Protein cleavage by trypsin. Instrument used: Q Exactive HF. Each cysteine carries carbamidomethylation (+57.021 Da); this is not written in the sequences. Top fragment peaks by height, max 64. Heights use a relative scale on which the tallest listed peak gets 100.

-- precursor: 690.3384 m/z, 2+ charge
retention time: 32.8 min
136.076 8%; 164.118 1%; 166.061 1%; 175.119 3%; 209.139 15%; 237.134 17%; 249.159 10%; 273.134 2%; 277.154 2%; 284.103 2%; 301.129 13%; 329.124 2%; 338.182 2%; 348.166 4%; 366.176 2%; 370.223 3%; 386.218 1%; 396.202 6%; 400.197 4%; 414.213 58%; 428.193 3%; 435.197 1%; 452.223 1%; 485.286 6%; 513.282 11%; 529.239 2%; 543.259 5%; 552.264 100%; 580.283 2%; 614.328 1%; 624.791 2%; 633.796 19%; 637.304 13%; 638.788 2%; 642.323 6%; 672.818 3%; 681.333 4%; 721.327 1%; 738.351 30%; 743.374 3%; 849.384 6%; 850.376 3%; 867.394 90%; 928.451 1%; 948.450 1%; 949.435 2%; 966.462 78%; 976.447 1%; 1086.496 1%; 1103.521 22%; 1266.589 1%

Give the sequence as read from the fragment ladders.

With a charge of 2+, the precursor at m/z 690.3384 amounts to 1378.662 Da as a neutral molecule.

y ladder, read from the C-terminal end, beginning with water plus a proton (19.018):
y1 175.119: +156.101 = R
y2 338.182: +163.063 = Y
y3 452.223: +114.041 = N
y4 580.283: +128.060 = Q
y5 637.304: +57.021 = G
y6 738.351: +101.047 = T
y7 867.394: +129.043 = E
y8 966.462: +99.068 = V
y9 1103.521: +137.059 = H
y10 1266.589: +163.068 = Y
Remaining mass between the last y ion and MH+: 113.08 = L/I

From the N-terminus, the b series, with one proton (1.007) as its origin:
b2 277.154: +276.147 = a gap, perhaps L/I + Y
b3 414.213: +137.059 = H
b4 513.282: +99.069 = V
b5 642.323: +129.041 = E
b6 743.374: +101.051 = T
b8 928.451: +185.077 = a gap, perhaps A + N, or G + Q
Last b ion to MH+ minus water: 433.21 = an unread stretch

Assigned peptide IYHVETGQNYR, theoretical mass 1378.663 Da. The steps do not tell L from I, so the letters chosen there are not shown by the ladders.

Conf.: firm, 99%
Peak labels: 552.26 [y9++], 867.39 [y7], 966.46 [y8], 414.21 [b3], 738.35 [y6], 1103.52 [y9], 633.80 [y10++], 237.13 [int(HV)], 209.14 [int(HV-CO)], 637.30 [y5], 301.13 [int(YH)], 513.28 [b4], 249.16 [a2], 136.08 [imm. Y], 642.32 [b5], 396.20 [b3-H2O], 849.38 [y7-H2O], 485.29 [a4], 543.26 [y9-H2O++], 681.33 [prec-H2O++], 348.17 [int(HVE-H2O)], 400.20 [int(YHV)], 175.12 [y1], 743.37 [b6], 366.18 [int(HVE)], 624.79 [y10-H2O++], 580.28 [y4], 529.24 [int(YHVE)], 338.18 [y2], 277.15 [b2], 273.13 [int(YH-CO)], 949.44 [y8-NH3], 452.22 [y3], 948.45 [y8-H2O], 435.20 [y3-NH3], 614.33 [a5], 1086.50 [y9-NH3], 386.22 [a3], 721.33 [y6-NH3], 928.45 [b8], 1266.59 [y10]